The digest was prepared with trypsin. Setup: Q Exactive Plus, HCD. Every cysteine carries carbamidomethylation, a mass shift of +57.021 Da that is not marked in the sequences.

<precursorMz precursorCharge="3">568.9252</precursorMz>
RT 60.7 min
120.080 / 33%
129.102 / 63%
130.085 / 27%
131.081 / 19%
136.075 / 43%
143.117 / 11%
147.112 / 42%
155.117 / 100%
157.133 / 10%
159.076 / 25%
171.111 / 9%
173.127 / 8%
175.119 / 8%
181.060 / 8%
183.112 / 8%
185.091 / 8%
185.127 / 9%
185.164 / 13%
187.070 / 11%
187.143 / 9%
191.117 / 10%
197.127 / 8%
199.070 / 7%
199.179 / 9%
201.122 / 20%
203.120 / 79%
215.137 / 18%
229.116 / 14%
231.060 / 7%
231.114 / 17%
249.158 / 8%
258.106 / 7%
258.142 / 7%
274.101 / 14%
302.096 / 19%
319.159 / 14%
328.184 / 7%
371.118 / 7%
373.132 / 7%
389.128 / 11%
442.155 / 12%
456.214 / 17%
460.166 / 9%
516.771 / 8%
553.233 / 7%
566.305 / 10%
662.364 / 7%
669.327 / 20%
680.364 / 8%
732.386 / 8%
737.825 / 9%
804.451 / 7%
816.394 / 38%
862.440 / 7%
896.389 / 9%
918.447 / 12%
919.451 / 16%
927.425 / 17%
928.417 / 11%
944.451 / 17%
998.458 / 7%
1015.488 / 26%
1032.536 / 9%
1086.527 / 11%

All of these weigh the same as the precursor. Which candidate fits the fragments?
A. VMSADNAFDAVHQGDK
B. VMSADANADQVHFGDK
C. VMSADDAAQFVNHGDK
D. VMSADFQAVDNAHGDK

Best fit: C

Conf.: 99%
Assignments:
  120.080 Imm-F
  129.102 y1-18
  130.085 y1-17
  147.112 y1
  203.120 a2
  231.114 b2
  258.106 DAA internal
  274.101 SAD internal
  302.096 ADD internal
  319.159 y3
  373.132 ADDA internal
  389.128 SADD internal
  456.214 y4
  553.233 y5-17
  669.327 y6
  737.825 y14(2+)
  816.394 y7
  927.425 y8-17
  944.451 y8
  998.458 y9-17
  1015.488 y9
  1086.527 y10